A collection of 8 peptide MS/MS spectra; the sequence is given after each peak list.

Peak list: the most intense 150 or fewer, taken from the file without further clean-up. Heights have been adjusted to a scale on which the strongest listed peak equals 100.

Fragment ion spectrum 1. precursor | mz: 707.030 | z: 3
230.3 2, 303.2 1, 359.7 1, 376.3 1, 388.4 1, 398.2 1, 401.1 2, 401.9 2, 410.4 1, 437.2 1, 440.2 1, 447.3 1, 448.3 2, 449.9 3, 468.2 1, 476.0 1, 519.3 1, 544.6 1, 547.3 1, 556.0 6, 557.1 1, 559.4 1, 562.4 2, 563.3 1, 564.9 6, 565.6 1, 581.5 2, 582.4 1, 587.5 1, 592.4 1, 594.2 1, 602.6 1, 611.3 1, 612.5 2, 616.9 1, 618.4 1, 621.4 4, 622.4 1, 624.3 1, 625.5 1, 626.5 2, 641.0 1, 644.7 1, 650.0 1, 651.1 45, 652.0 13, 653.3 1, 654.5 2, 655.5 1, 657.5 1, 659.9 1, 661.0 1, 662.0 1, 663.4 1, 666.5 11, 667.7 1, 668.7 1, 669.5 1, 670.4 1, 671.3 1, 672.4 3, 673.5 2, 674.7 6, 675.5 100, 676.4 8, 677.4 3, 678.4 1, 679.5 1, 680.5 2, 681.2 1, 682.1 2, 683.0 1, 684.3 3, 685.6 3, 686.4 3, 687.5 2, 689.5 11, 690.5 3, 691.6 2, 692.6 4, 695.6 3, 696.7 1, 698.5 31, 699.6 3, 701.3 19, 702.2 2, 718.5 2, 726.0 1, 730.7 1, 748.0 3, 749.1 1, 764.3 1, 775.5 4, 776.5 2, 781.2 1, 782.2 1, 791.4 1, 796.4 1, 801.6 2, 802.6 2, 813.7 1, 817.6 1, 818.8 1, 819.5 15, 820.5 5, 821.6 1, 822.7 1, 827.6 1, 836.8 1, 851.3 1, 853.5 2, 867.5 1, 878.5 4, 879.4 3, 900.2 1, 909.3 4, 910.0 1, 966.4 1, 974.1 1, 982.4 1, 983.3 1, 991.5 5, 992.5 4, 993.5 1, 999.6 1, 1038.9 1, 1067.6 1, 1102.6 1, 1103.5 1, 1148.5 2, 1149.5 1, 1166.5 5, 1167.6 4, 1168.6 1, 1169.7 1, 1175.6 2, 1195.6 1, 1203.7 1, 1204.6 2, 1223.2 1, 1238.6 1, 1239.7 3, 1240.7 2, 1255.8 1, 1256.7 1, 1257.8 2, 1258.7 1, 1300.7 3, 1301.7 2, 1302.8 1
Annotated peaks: 878.5 y7, 991.5 y8 +L, 1300.7 y11 +PPD, 651.1 y11²⁺, 581.5 b3 +[TMT6plex]-THL, 819.5 b5 +HT, 564.9 b8²⁺ +PPD, 621.4 b9²⁺ +L, 909.3 b14²⁺, 801.6 b5-H2O, 612.5 b9-H2O²⁺, 582.4 b3 13C, 820.5 b5 13C, 992.5 y8 13C, 1301.7 y11 13C
Top candidate: [TMT6plex]-THLHTPPDLPEGYEQR (confidence 0.95)
Modifications: a TMT 6/10/11-plex tag on the N-terminus
Elemental formula: C91[13C]4H144N25[15N]O29
Bonds covered: 5 of 15
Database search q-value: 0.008
Organism: Homo sapiens
Precursor neutral mass: 2118.068 Da
Order not shown by the fragments: T1-L3, H4-T5, P6-D8, P10-E14, Q15-R16

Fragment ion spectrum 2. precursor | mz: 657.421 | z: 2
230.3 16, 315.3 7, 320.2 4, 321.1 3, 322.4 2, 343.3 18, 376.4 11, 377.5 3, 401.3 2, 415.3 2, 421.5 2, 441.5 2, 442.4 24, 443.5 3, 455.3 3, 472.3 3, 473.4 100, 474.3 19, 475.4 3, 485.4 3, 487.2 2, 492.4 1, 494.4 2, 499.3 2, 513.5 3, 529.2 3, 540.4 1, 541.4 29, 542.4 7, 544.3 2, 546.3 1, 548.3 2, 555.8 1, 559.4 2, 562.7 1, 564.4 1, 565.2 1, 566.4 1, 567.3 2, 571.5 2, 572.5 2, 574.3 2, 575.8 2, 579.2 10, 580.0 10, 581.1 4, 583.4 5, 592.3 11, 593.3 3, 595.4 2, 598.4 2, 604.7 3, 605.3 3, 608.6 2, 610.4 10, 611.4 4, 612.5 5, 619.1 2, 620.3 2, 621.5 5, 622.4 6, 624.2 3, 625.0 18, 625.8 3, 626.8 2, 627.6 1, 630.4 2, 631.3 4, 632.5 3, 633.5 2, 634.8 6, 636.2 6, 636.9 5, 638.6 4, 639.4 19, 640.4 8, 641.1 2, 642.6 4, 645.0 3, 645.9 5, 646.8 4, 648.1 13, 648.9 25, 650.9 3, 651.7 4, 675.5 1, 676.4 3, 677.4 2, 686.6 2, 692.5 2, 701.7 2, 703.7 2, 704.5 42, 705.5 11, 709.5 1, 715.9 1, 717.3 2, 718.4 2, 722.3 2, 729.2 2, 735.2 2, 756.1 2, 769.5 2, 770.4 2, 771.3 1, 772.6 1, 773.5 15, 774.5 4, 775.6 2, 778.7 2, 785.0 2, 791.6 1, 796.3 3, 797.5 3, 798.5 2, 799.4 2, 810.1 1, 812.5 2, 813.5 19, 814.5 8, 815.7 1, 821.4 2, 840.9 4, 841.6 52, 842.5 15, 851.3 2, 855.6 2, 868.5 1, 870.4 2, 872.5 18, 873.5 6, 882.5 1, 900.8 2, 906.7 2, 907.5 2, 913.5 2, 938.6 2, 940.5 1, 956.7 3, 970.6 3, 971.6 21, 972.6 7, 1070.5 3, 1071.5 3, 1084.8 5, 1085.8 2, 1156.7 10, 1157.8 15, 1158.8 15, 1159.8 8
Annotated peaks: 376.4 y1 +K[TMT6plex], 473.4 y2 +P, 610.4 y3 +H, 773.5 y4 +Y, 872.5 y5 +V, 971.6 y6 +V, 343.3 b1 +[TMT6plex]-I, 442.4 b2 +V, 541.4 b3 +V, 704.5 b4 +Y, 841.6 b5 +H, 938.6 b6 +P, 455.3 y2-H2O, 592.3 y3-H2O, 315.3 a1, 813.5 a5, 377.5 y1 13C, 443.5 b2 13C, 474.3 y2 13C, 542.4 b3 13C, 611.4 y3 13C, 705.5 b4 13C, 774.5 y4 13C, 842.5 b5 13C, 873.5 y5 13C, 972.6 y6 13C
Top candidate: [TMT6plex]-IVVYHPK[TMT6plex] (confidence 0.99)
Modifications: a TMT 6/10/11-plex tag on the N-terminus and a TMT 6/10/11-plex tag on K7
Elemental formula: C58[13C]8H106N12[15N]2O13
Bonds covered: 6 of 6
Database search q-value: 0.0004
Precursor neutral mass: 1312.827 Da
Order not shown by the fragments: none

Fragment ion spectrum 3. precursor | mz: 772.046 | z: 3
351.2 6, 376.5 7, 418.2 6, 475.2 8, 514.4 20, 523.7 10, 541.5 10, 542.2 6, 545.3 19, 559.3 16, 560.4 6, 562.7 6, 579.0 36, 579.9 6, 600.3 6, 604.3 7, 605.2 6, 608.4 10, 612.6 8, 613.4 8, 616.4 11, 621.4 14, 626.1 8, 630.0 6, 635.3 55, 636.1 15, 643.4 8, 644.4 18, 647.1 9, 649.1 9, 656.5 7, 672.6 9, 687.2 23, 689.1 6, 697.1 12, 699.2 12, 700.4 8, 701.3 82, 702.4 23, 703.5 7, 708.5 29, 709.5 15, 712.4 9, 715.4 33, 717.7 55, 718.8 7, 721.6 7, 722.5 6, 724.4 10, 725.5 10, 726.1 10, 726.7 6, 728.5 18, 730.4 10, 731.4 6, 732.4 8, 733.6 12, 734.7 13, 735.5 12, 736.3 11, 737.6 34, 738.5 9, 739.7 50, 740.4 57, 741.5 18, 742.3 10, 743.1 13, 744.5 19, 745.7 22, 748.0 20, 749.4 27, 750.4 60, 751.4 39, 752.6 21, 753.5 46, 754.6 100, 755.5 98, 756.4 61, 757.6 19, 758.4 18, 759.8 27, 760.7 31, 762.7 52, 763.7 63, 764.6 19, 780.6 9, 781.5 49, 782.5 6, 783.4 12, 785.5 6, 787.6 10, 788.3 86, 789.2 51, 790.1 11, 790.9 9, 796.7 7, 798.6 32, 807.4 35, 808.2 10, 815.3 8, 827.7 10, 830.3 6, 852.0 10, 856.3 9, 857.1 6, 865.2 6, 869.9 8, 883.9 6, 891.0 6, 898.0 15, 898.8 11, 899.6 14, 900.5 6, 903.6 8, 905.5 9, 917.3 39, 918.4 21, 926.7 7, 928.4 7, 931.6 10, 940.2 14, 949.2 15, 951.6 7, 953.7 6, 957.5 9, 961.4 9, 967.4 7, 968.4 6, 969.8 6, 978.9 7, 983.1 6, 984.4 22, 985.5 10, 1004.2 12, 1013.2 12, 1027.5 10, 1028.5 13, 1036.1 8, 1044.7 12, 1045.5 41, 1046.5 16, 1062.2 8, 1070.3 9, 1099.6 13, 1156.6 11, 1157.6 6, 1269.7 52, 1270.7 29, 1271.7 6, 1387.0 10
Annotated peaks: 418.2 y3 +QDR, 604.3 y4 +W, 701.3 y5 +P, 351.2 y5²⁺, 788.3 y6 +S, 917.3 y7 +E, 1045.5 y8 +Q, 608.4 y10²⁺ +GI, 780.6 y13²⁺ +TQD, 978.9 y17²⁺, 559.3 b3 +[TMT6plex]-QNS, 1099.6 b8, 1156.6 b9 +G, 579.0 b9²⁺, 1269.7 b10 +I, 635.3 b10²⁺, 763.7 b12²⁺ +QE, 807.4 b13²⁺ +S, 949.2 b15²⁺ +PW, 1013.2 b16²⁺ +Q, 1027.5 y8-H2O, 798.6 b13-H2O²⁺, 560.4 b3 13C, 702.4 y5 13C, 789.2 y6 13C, 918.4 y7 13C, 1046.5 y8 13C, 1157.6 b9 13C, 1270.7 b10 13C
Top candidate: [TMT6plex]-QNSPVTQDGIQESPWQDR (confidence 0.99)
Modifications: a TMT 6/10/11-plex tag on the N-terminus
Elemental formula: C95[13C]4H153N28[15N]O35
Bonds covered: 12 of 17
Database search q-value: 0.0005
Organism: Homo sapiens
Precursor neutral mass: 2313.116 Da
Order not shown by the fragments: N2-S3, P4-V5, T6-D8, D17-R18

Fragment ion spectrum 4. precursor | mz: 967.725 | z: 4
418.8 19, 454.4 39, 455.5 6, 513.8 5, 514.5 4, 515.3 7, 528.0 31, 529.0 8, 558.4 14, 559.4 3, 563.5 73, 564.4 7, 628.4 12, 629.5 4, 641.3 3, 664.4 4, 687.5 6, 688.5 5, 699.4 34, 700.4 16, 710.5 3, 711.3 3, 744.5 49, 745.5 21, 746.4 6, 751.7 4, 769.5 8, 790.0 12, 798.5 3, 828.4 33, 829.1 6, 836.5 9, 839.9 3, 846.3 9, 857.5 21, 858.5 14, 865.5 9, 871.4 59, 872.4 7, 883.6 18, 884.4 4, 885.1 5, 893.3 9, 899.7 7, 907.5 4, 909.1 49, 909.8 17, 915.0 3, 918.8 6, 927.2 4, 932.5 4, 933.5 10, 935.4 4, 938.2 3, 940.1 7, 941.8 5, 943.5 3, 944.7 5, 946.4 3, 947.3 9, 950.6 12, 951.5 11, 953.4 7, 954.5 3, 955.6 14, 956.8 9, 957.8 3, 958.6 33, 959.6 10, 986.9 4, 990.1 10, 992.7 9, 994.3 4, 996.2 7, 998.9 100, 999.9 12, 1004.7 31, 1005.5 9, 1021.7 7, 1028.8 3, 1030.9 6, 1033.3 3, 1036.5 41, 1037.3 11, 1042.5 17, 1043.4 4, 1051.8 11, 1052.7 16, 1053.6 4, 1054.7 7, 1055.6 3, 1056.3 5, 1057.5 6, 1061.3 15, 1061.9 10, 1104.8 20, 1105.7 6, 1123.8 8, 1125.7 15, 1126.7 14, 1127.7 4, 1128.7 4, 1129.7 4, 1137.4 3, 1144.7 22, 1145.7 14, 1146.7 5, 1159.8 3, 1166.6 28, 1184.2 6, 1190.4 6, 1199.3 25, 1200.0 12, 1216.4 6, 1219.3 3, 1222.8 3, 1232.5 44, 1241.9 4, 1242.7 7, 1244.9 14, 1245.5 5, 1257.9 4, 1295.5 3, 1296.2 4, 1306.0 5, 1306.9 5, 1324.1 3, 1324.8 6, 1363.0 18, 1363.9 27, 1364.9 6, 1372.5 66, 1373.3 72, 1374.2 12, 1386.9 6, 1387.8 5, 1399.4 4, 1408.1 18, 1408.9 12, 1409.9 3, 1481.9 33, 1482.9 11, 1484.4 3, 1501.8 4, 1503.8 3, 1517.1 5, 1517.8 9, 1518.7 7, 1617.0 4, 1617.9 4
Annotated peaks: 558.4 y5, 687.5 y6 +E, 744.5 y7 +G, 857.5 y8 +L, 958.6 y9 +T, 1144.7 y10 +W, 1501.8 y13 +DEL, 1166.6 y21²⁺, 1244.9 y23²⁺ +GV, 1372.5 y26²⁺ +PGT, 1408.1 y27²⁺ +A, 515.3 b3 +[TMT6plex]-DGL, 628.4 b4 +L, 699.4 b5 +A, 836.5 b6 +H, 418.8 b6²⁺, 454.4 b7²⁺ +A, 1054.7 b8 +F, 528.0 b8²⁺, 1125.7 b9 +A, 563.5 b9²⁺, 1222.8 b10 +P, 883.6 b17²⁺, 790.0 b22³⁺, 828.4 b23³⁺ +D, 871.4 b24³⁺ +E, 909.1 b25³⁺ +L, 1004.7 b27³⁺ +WT, 1199.3 b33³⁺, 559.4 y5 13C, 700.4 b5 13C, 745.5 y7 13C, 858.5 y8 13C, 959.6 y9 13C, 1055.6 b8 13C, 1145.7 y10 13C
Top candidate: [TMT6plex]-DGLLAHAFAPGTGVGGDSHFDDDELWTLGEGQVVR (confidence 0.99)
Modifications: a TMT 6/10/11-plex tag on the N-terminus
Elemental formula: C168[13C]4H256N45[15N]O56
Bonds covered: 21 of 34
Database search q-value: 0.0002
Organism: Homo sapiens
Precursor neutral mass: 3866.871 Da
Order not shown by the fragments: D1-L3, G11-T12, G13-V14, G15-D17, S18-D22, G31-V33, V34-R35

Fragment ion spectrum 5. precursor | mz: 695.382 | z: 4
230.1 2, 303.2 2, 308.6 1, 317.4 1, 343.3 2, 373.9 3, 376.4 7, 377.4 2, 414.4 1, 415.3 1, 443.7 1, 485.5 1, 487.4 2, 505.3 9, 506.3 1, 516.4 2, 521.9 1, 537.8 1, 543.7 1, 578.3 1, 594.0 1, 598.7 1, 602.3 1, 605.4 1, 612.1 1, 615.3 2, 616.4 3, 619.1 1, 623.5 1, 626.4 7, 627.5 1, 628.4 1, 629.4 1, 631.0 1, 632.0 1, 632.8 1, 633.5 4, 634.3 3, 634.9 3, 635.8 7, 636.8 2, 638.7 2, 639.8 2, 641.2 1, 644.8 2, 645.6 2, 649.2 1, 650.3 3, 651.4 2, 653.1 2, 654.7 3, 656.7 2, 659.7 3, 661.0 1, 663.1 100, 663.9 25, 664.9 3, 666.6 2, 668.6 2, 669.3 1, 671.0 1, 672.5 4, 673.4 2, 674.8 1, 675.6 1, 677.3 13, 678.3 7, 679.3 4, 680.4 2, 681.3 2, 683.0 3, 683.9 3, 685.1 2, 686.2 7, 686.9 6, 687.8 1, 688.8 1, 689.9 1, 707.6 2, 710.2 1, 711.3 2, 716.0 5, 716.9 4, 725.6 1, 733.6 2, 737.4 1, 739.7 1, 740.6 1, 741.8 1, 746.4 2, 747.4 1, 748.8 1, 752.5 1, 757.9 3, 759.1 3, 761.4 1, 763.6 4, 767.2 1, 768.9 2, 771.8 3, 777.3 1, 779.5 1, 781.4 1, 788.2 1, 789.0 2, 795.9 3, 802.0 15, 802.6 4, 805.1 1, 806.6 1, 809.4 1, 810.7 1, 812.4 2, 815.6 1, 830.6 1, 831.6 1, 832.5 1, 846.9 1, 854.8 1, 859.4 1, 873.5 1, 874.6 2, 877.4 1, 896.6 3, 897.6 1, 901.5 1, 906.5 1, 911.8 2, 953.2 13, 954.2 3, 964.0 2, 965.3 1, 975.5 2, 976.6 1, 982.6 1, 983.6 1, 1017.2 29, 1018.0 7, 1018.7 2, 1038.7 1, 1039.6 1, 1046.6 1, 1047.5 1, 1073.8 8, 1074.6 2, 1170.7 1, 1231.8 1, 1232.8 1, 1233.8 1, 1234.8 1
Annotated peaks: 376.4 y1 +K[TMT6plex], 505.3 y2 +E, 633.5 y3 +Q, 746.4 y4 +L, 373.9 y4²⁺, 874.6 y5 +Q, 763.6 b11²⁺, 953.2 b14²⁺ +HEI, 1017.2 b15²⁺ +Q, 1073.8 b16²⁺ +L, 616.4 y3-NH3, 377.4 y1 13C, 506.3 y2 13C, 747.4 y4 13C
Top candidate: [TMT6plex]-LNQQAEELQEIHEIQLQEK[TMT6plex] (confidence 0.99)
Modifications: a TMT 6/10/11-plex tag on the N-terminus and a TMT 6/10/11-plex tag on K19
Elemental formula: C115[13C]8H202N30[15N]2O40
Bonds covered: 6 of 18
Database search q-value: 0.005
Organism: Homo sapiens
Precursor neutral mass: 2777.499 Da
Order not shown by the fragments: L1-I11, H12-I14

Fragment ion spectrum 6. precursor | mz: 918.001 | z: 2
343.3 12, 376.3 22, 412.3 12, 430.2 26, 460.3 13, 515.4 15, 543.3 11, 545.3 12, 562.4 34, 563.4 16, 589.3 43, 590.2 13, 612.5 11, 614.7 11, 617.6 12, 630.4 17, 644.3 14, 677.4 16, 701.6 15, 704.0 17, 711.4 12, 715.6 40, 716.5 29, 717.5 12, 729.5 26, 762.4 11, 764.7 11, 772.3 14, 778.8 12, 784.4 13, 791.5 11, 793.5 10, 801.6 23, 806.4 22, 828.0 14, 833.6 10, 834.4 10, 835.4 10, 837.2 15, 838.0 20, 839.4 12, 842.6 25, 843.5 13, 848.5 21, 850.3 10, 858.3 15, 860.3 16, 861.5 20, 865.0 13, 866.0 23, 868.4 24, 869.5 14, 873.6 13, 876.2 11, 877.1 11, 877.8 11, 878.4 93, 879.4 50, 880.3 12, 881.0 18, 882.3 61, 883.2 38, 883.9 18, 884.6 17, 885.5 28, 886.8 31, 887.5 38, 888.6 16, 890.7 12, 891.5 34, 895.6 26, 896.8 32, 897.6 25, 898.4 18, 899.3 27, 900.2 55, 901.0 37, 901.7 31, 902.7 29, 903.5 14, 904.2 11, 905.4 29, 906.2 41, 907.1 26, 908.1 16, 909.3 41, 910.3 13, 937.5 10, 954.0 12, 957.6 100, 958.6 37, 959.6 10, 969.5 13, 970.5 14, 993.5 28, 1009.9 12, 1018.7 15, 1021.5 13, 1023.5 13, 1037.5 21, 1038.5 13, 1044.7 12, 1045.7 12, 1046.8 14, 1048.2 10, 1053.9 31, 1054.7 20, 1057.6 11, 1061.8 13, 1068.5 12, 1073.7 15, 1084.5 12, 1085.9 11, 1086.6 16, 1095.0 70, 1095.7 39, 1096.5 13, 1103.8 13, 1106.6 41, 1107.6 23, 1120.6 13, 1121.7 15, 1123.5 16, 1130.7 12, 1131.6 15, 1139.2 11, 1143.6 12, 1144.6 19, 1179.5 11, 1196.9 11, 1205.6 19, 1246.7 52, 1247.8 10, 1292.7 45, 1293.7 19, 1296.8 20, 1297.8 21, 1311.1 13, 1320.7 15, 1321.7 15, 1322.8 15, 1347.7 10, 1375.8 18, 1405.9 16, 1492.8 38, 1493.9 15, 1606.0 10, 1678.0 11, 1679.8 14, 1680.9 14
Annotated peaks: 460.3 y4, 589.3 y5 +E, 791.5 y7 +SD, 878.4 y8 +S, 993.5 y9 +D, 1106.6 y10 +I, 1205.6 y11 +V, 1292.7 y12 +S, 1405.9 y13 +I, 1492.8 y14 +S, 343.3 b1 +[TMT6plex]-L, 430.2 b2 +S, 543.3 b3 +I, 630.4 b4 +S, 729.5 b5 +V, 842.6 b6 +I, 957.6 b7 +D, 1044.7 b8 +S, 1131.6 b9 +S, 1246.7 b10 +D, 1375.8 b11 +E, 412.3 b2-H2O, 612.5 b4-H2O, 711.4 b5-H2O, 515.4 a3, 909.3 precursor-H2O²⁺, 590.2 y5 13C, 843.5 b6 13C, 879.4 y8 13C, 958.6 b7 13C, 1107.6 y10 13C, 1247.8 b10 13C, 1293.7 y12 13C, 1493.9 y14 13C
Top candidate: [TMT6plex]-LSISVIDSSDEATIR (confidence 0.99)
Modifications: a TMT 6/10/11-plex tag on the N-terminus
Elemental formula: C75[13C]4H136N19[15N]O29
Bonds covered: 11 of 14
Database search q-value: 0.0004
Organism: Homo sapiens
Precursor neutral mass: 1833.987 Da
Order not shown by the fragments: A12-R15

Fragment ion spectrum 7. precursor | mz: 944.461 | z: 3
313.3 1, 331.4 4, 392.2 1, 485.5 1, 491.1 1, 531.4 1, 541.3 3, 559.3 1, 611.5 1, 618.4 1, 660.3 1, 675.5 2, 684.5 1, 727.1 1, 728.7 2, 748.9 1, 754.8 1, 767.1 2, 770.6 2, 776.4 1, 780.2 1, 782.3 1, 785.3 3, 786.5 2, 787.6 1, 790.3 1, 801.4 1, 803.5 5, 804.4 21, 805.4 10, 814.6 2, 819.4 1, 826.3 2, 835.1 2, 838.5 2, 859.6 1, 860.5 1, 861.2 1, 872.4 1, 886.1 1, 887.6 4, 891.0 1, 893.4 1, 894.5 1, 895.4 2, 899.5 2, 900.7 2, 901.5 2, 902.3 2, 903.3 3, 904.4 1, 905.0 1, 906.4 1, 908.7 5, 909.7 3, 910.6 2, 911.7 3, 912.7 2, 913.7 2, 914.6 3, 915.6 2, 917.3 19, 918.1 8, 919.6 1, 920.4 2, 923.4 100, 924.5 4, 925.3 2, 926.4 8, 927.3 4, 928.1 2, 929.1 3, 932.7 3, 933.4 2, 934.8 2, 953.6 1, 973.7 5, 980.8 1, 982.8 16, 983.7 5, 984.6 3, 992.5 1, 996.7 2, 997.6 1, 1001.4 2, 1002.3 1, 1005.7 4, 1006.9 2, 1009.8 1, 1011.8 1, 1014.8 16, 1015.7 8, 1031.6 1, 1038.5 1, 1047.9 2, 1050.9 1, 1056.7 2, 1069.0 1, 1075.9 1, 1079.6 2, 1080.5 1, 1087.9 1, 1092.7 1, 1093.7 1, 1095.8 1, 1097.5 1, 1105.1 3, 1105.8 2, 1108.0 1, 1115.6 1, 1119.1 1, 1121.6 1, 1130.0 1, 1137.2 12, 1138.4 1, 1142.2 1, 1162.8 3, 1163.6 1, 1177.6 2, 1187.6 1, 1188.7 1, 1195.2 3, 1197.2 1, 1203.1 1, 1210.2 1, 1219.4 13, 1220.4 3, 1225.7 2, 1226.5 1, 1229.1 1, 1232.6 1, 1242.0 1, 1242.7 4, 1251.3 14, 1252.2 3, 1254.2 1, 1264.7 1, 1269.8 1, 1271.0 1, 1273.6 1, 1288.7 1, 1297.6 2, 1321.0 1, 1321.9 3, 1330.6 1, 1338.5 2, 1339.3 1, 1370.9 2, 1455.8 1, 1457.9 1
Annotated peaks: 803.5 y6, 917.3 y16²⁺, 1014.8 y18²⁺ +PP, 804.4 b6, 1137.2 b20²⁺, 541.3 y4-H2O, 1251.3 y23²⁺ or b22²⁺, 805.4 b6 13C
Top candidate: [TMT6plex]-TLSSGEPPGTLTSAM[Oxidation]THDEDLDRR (confidence 0.98)
Modifications: a TMT 6/10/11-plex tag on the N-terminus and oxidation on M15
Elemental formula: C113[13C]4H192N33[15N]O45S
Bonds covered: 4 of 23
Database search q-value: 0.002
Organism: Homo sapiens
Precursor neutral mass: 2830.361 Da
Order not shown by the fragments: T1-E6, G9-D18, E19-D20, L21-R24

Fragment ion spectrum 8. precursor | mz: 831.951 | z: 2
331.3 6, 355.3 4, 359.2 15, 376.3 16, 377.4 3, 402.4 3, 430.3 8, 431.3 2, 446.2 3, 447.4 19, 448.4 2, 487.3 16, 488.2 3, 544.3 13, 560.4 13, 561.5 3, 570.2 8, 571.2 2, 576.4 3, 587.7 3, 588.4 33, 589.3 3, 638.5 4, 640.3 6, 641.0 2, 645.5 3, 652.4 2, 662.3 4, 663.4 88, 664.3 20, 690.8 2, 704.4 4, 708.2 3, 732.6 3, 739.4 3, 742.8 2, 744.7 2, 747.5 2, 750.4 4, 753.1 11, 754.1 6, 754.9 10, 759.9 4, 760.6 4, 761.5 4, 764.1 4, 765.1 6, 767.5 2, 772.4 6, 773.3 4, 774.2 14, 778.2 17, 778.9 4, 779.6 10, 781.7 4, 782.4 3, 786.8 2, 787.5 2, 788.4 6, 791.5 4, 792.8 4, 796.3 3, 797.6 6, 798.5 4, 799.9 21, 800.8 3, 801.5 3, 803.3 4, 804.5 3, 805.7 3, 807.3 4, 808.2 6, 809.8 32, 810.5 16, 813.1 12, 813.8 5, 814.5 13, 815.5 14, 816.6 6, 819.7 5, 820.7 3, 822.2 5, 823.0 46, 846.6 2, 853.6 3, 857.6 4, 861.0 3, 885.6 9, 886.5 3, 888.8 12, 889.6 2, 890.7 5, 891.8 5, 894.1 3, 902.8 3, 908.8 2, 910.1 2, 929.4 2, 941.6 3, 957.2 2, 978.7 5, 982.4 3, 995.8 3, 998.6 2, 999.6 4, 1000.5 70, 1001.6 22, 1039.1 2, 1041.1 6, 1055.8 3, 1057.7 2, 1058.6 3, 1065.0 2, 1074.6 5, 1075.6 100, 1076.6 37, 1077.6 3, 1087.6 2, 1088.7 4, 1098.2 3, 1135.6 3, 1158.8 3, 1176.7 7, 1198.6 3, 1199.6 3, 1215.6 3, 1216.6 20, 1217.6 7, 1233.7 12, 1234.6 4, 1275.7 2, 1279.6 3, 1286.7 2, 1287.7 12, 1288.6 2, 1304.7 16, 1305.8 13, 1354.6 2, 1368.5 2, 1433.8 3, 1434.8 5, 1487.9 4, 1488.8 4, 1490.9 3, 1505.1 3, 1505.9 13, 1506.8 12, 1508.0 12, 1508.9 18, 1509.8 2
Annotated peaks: 376.3 y1 +K[TMT6plex], 447.4 y2 +A, 576.4 y3 +E, 663.4 y4 +S, 1075.6 y8, 1176.7 y9 +T, 1233.7 y10 +G, 1304.7 y11 +A, 359.2 b1 +[TMT6plex]-E, 487.3 b3 +AG, 588.4 b4 +T, 772.4 b6 +PS, 885.6 b7 +L, 1000.5 b8 +D, 1087.6 b9 +S, 1216.6 b10 +E, 1287.7 b11 +A, 1215.6 y10-H2O, 1286.7 y11-H2O, 570.2 b4-H2O, 1198.6 b10-H2O, 560.4 a4, 823.0 precursor-H2O²⁺, 377.4 y1 13C, 448.4 y2 13C, 488.2 b3 13C, 571.2 b4-H2O 13C, 589.3 b4 13C, 664.3 y4 13C, 886.5 b7 13C, 1001.6 b8 13C, 1076.6 y8 13C, 1199.6 b10-H2O 13C, 1217.6 b10 13C, 1234.6 y10 13C, 1288.6 b11 13C, 1305.8 y11 13C
Top candidate: [TMT6plex]-EAGTPSLDSEAK[TMT6plex] (confidence 0.99)
Modifications: a TMT 6/10/11-plex tag on the N-terminus and a TMT 6/10/11-plex tag on K12
Elemental formula: C65[13C]8H121N15[15N]2O26
Bonds covered: 10 of 11
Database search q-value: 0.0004
Organism: Homo sapiens
Precursor neutral mass: 1661.887 Da
Order not shown by the fragments: P5-S6

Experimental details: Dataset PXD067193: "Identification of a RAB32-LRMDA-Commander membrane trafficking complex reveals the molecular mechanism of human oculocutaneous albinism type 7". The analysed material came from Homo sapiens. The sample: material: GFP-trap pulldown from cultured cells; treatment: GFP-trap pull-down; method: TMT 10plex, high-pH fractionated, SPS-MS3, Proteome Discoverer result file. Protease: trypsin. The peptide ions were fragmented by CID. The fragment scans are low resolution (about ±0.5 m/z).